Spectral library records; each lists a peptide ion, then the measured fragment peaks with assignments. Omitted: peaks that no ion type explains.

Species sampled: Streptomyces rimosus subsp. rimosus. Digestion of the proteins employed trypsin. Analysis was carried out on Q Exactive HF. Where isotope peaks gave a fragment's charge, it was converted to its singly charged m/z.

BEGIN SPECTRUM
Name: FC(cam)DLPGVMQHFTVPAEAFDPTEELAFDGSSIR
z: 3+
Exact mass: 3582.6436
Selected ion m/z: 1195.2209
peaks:
picco 298.141: 9 (int(PAE))
picco 308.107: 8 (b2)
picco 369.177: 9 (int(PAEA))
picco 423.134: 33 (b3)
picco 457.194: 5 (int(PTEE))
picco 519.290: 27 (y5)
picco 631.273: 17 (int(PAEAFD))
picco 634.317: 9 (y6)
picco 781.384: 18 (y7)
picco 852.421: 25 (y8)
picco 965.506: 16 (y9)
picco 1094.549: 15 (y10)
picco 1185.521: 5 (b10)
picco 1223.593: 12 (y11)
picco 1324.640: 9 (y12)
picco 1332.589: 5 (b11)
picco 1403.682: 8 (y13-H2O)
picco 1415.624: 6 (b12-H2O)
picco 1421.692: 100 (y13)
picco 1433.636: 9 (b12)
picco 1504.711: 5 (a13)
picco 1514.696: 19 (b13-H2O)
picco 1532.703: 32 (b13)
picco 1536.719: 24 (y14)
picco 1683.787: 15 (y15)
picco 1754.826: 9 (y16)
picco 2051.972: 9 (y19)
picco 2162.974: 10 (b19)
picco 3048.441: 14 (y28)
END SPECTRUM
Probability: 99%

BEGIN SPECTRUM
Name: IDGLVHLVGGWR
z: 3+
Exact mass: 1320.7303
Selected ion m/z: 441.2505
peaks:
picco 110.072: 64 (immonium H)
picco 143.118: 9 (int(GL-CO))
picco 159.092: 9 (immonium W)
picco 171.113: 8 (int(GL))
picco 175.119: 27 (y1)
picco 201.124: 28 (a2)
picco 223.156: 11 (int(HL-CO))
picco 229.119: 13 (b2)
picco 237.136: 10 (int(VH))
picco 251.151: 11 (int(HL))
picco 286.141: 23 (b3)
picco 462.265: 6 (y8(2+))
picco 475.242: 24 (y4)
picco 547.317: 6 (y10(2+))
picco 574.311: 57 (y5)
picco 687.395: 55 (y6)
picco 824.453: 100 (y7)
picco 1208.652: 12 (y11)
END SPECTRUM
Probability: 99%

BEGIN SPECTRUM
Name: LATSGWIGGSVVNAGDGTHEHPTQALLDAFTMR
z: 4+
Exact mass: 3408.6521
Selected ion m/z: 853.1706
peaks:
picco 244.109: 10 (int(GW))
picco 331.141: 13 (int(SGW))
picco 598.302: 12 (b6-H2O)
picco 616.313: 16 (b6)
picco 625.315: 37 (y5)
picco 740.339: 27 (y6)
picco 966.513: 18 (y8)
picco 1037.547: 15 (y9)
picco 1133.024: 11 (y21-NH3(2+))
picco 1165.599: 10 (y10)
picco 1363.707: 62 (y12)
picco 1500.768: 21 (y13)
picco 1766.866: 11 (y15)
picco 1924.945: 41 (y17)
picco 2039.977: 12 (y18)
picco 2096.990: 77 (y19)
picco 2168.022: 56 (y20)
picco 2282.067: 100 (y21)
picco 2381.136: 67 (y22)
picco 2480.203: 9 (y23)
picco 2557.265: 40 (b26)
picco 2681.283: 58 (y26)
END SPECTRUM
Probability: 99%